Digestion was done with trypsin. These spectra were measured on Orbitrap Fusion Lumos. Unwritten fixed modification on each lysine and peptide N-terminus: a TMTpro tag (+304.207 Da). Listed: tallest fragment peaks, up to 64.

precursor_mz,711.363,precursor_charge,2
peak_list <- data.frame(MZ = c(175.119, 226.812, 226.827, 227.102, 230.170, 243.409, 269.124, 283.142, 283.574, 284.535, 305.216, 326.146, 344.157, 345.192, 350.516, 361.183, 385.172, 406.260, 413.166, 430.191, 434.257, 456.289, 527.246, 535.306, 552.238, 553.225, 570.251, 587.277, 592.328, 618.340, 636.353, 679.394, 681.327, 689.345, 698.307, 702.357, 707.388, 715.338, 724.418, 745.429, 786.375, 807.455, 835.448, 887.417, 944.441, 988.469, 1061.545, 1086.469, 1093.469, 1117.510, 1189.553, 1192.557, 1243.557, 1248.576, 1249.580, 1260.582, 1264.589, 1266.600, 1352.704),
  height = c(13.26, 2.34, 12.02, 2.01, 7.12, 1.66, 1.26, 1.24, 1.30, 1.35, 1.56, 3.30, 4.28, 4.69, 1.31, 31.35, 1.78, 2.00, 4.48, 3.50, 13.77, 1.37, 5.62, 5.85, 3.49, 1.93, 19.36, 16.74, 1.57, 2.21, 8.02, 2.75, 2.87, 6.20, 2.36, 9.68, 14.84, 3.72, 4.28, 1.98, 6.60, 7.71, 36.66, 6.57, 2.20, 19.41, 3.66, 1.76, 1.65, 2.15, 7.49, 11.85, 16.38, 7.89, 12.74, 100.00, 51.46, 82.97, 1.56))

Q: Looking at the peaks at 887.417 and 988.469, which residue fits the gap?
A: With a residue mass of 101.048, threonine (T) matches the gap of 101.052.

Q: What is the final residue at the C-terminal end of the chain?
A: The residue is arginine (R).

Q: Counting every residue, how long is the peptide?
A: It has 10 residues.

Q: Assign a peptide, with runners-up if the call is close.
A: ETTAQPEGER (confidence 99%)

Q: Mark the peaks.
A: 175.119 is y(1), 361.183 is y(3), 587.277 is y(5), 715.338 is y(6), 786.375 is y(7), 887.417 is y(8), 988.469 is y(9), 434.257 is b(1), 535.306 is b(2), 636.353 is b(3), 707.388 is b(4), 835.448 is b(5), 1061.545 is b(7), 344.157 is y(3)-NH3, 570.251 is y(5)-NH3, 698.307 is y(6)-NH3, 618.340 is b(3)-H2O, 406.260 is a(1), 679.394 is a(4), 807.455 is a(5), 702.357 is precursor-H2O²⁺, 413.166 is PEGE internal, 305.216 is tag ion